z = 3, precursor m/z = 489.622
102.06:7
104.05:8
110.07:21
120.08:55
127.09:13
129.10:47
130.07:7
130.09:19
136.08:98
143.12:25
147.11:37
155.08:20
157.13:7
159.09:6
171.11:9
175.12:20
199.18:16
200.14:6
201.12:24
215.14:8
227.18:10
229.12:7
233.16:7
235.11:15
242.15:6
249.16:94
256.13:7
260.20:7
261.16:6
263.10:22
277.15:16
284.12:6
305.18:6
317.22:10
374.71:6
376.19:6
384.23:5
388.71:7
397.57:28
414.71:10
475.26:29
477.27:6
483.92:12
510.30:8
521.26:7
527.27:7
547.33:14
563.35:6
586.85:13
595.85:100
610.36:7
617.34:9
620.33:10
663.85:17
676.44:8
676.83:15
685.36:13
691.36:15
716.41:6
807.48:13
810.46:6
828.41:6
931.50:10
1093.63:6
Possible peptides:
1) YIPGTKMIFVGIK - 99%
Monoisotopic mass: 1465.8367 Da
Protein: Cytochrome c (CYCS, P99999)
Taxon: Homo sapiens
Neutral mass: 1465.844 Da
Order not fixed by the main ion series: Y1-I2, G4-K6, F9-V10
Fragment assignments:
ion	m/z
imm(M)	104.05
imm(F)	120.08
int PG-CO	127.09
y1-H2O	129.10
y1-NH3	130.09
imm(Y)	136.08
int GI-CO	143.12
y1	147.11
int PG	155.08
int GI	171.11
int IF-CO	233.16
a2	249.16
int PGT	256.13
y2	260.20
int IF	261.16
b2	277.15
y3	317.22
int PGTK	384.23
y11³⁺	397.57
y9-NH3²⁺	510.30
y10²⁺	547.33
y5	563.35
y11-H2O²⁺	586.85
y11²⁺	595.85
y6	676.44
y7	807.48
y10	1093.63

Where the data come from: The biological source of the sample is Homo sapiens. The sample: material: glioblastoma cell line cells. Method used for fragmentation: HCD.